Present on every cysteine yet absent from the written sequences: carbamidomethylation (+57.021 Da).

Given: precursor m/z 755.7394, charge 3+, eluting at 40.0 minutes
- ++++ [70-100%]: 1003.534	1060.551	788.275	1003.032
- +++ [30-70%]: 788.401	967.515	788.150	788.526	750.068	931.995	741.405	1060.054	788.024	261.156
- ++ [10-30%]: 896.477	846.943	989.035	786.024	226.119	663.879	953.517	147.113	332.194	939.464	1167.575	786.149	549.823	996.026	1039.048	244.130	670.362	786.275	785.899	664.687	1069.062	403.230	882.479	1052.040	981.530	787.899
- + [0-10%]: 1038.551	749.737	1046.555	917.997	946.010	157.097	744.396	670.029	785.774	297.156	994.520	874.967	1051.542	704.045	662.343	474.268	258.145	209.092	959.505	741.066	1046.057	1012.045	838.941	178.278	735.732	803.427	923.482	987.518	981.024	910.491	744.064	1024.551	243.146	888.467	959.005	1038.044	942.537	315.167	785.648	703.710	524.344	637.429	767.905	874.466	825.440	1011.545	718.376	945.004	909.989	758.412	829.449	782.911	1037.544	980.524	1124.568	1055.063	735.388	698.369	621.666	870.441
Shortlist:
* (+43.01)-LTPQGQRDLDRIAGQVAAANK: 0.85
Modified residues: carbamylation on the N-terminus
Chemical formula: C94H161N33O32
Calculated mass: 2264.1985 Da
Error: -1.0 ppm
Bonds covered: 14 of 20
Marked peaks: 147.113 y1, 157.097 b1, 243.146 y2-H2O, 244.130 y2-NH3, 258.145 b2, 261.156 y2, 315.167 y3-NH3, 332.194 y3, 403.230 y4, 474.268 y5, 549.823 y11^2+, 662.343 b11^2+, 663.879 y13^2+, 670.029 y19^3+, 670.362 y19^3+ M+1, 703.710 y20^3+, 704.045 y20^3+ M+1, 749.737 precursor-H2O^3+, 750.068 precursor-NH3^3+, 758.412 y8, 782.911 b14^2+, 829.449 y9, 846.943 b15^2+, 896.477 b16^2+, 923.482 b17-NH3^2+, 931.995 b17^2+, 939.464 b8, 942.537 y10, 959.005 b18-NH3^2+, 959.505 b18-NH3^2+ M+1, 967.515 b18^2+, 994.520 b19-NH3^2+, 996.026 y19-NH3^2+, 1003.032 b19^2+, 1003.534 b19^2+ M+1, 1046.057 y20-H2O^2+, 1046.555 y20-NH3^2+, 1051.542 b20-NH3^2+, 1052.040 b20-NH3^2+ M+1, 1055.063 y20^2+, 1060.054 b20^2+, 1060.551 b20^2+ M+1, 1167.575 b10

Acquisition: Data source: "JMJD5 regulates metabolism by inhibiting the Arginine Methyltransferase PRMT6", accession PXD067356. Species listed for the study: Homo sapiens and Mus musculus. The study asks how the dioxygenase JMJD5 acts on its targets and identifies arginine hydroxylation of ISY1, which then inhibits PRMT6. These runs analyse ISY1 in the presence of wild-type or catalytically dead JMJD5, in triplicate, presumably to detect the JMJD5-dependent hydroxylation. Recorded for this sample: genotype: JMJD5 catalytically dead mutant. The protein sample was treated with trypsin for digestion. MS/MS on Orbitrap Fusion Lumos, fragmentation by HCD.